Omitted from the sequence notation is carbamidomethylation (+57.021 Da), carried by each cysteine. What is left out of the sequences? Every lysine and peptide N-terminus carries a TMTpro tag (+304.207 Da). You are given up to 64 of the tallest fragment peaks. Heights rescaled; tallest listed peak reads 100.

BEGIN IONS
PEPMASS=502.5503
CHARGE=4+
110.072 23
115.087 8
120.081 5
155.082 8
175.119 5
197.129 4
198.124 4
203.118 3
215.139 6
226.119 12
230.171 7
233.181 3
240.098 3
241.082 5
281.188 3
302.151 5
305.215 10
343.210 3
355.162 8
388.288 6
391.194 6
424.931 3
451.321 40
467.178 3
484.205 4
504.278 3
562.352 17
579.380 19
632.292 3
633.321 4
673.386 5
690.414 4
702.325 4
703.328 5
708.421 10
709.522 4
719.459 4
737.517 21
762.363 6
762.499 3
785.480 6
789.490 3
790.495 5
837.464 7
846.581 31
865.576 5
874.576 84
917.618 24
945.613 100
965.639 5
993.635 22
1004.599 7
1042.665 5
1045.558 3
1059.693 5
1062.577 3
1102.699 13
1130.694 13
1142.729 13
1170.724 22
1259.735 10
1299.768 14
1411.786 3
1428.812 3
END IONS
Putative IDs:
- KHAPQEEQK (prob. 99%)
Modifications: only the fixed ones | Precursor mass error: -0.5 ppm | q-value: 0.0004 | Organism: Python bivittatus
Peaks accounted for: 110.072 = imm H, 198.124 = PQ-28 internal, 226.119 = PQ internal, 305.215 = intact tag, 355.162 = PQE internal, 451.321 = y_1, 484.205 = PQEE internal, 562.352 = y_2-17, 579.380 = y_2, 690.414 = y_3-18, 708.421 = y_3, 709.522 = a_1, 737.517 = b_1, 837.464 = y_4, 846.581 = a_2, 874.576 = b_2, 917.618 = a_3, 945.613 = b_3, 1042.665 = b_4, 1045.558 = y_6-17, 1062.577 = y_6, 1142.729 = a_5, 1170.724 = b_5, 1299.768 = b_6, 1411.786 = b_7-17, 1428.812 = b_7

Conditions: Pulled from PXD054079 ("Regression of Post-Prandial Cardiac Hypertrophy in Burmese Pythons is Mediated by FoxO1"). Sample source (organism): Python bivittatus. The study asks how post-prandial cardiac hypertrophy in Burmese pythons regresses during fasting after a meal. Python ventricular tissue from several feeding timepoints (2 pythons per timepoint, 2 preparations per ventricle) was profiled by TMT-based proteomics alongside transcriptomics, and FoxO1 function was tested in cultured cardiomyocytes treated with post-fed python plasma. The sample: material: heart ventricle tissue; mixed: pooled feeding timepoints (TMT multiplex). Cleavage enzyme: trypsin. Source instrument: Q Exactive HF-X. The peak lists were processed by MaxQuant, which moves fragments of known charge to their 1+ m/z.